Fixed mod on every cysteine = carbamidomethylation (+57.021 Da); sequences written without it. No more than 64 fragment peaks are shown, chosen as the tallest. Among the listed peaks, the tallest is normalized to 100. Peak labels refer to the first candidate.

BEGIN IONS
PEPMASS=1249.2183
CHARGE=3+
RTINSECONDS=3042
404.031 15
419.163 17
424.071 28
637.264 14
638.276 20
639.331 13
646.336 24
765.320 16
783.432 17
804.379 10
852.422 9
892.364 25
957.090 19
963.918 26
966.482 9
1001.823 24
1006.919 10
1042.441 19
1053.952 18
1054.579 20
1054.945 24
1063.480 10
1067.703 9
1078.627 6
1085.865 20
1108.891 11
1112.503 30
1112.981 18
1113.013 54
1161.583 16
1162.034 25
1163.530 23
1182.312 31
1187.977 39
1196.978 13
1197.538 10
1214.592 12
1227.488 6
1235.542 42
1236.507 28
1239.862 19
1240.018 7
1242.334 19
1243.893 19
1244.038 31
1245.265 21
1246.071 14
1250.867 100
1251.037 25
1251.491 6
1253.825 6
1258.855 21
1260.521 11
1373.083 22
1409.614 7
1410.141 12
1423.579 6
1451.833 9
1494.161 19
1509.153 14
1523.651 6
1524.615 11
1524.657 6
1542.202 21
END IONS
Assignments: y5 = 637.264, y6 = 765.320, y8 = 1042.441, y9 = 1260.521, y10 = 1423.579, y24^2 = 1373.083, b13 = 1523.651, b21^2 = 1112.503, b22^2 = 1162.034, b25^2 = 1409.614, y3-17 = 419.163, b20-18^2 = 1053.952, b21^2 M+1 = 1113.013, b13 M+1 = 1524.657
Shortlist:
1. MYFLTAHHCGM(ox)GTASTAASIVVYW(diox)NYQNSTCR (0.30)
2. anything else (0.70)

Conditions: In terms of species, the sample is from Candidatus Lokiarchaeum ossiferum. Recorded for this sample: material: formaldehyde-crosslinked cell lysate; treatment: IgG beads (control); extract: immunoprecipitation, on-bead digest. Proteolytic enzyme: trypsin. Instrument of acquisition: timsTOF HT.